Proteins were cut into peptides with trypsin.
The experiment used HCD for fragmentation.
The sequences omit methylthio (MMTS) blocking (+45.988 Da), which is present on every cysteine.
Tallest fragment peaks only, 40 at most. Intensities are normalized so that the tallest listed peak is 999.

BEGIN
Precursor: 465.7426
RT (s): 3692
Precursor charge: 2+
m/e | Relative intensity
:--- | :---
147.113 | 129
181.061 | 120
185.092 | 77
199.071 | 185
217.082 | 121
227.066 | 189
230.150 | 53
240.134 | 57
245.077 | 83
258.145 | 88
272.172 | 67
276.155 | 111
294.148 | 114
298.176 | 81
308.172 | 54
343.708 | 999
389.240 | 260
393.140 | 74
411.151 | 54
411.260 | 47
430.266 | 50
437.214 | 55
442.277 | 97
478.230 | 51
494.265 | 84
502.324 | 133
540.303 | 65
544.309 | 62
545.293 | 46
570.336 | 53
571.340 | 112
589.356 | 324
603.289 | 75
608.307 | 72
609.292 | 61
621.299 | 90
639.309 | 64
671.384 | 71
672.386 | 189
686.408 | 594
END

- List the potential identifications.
  1) EDPSILEK, probability 99%

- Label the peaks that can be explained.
  y(1) (147.113) | y(2) (276.155) | y(3) (389.240) | y(4) (502.324) | y(5) (589.356) | y(6) (686.408) | y(6)^2 (343.708) | b(2) (245.077) | y(2)-H2O (258.145) | y(5)-H2O (571.340) | b(2)-H2O (227.066) | b(4)-H2O (411.151) | a(2) (217.082) | internal-PS (185.092) | internal-PSI (298.176) | internal-PSIL (411.260) | internal-PSILE (540.303)

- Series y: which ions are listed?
  y1, y2, y3, y4, y5 and y6.

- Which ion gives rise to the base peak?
  m/z 343.708 = y(6)^2; the last 6 residues (PSILEK), charge 2+.

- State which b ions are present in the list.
  b2.